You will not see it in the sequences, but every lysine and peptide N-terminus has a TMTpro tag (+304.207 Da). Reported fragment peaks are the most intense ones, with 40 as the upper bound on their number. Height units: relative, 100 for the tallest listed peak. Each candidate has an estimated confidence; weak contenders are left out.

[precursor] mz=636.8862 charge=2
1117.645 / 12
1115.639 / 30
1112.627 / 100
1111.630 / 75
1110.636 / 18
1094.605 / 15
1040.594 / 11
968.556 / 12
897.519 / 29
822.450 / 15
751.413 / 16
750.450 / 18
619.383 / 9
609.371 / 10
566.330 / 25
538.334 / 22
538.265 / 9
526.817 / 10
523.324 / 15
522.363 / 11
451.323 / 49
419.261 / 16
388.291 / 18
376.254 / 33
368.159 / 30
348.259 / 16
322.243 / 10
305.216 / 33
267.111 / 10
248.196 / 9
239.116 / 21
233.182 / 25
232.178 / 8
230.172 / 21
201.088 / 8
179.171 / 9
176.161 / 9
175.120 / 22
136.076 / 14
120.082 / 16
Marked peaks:
120.082	F immonium
305.216	intact tag
348.259	a1
376.254	b1
451.323	y1
522.363	y2
523.324	b2
619.383	y3-NH3
750.450	y5
751.413	b5
822.450	b6
897.519	y6
Suggested sequence: AFGGNAK
Match confidence: 0.80
Observed mass: 1271.758 Da

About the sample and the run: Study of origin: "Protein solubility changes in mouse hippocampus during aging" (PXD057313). Source species: Mus musculus. Recorded for this sample: run type: fraction series; material: hippocampus; fraction: 13. Cleavage enzyme: trypsin. The spectra come from Orbitrap Exploris 480, and fragmentation was by HCD.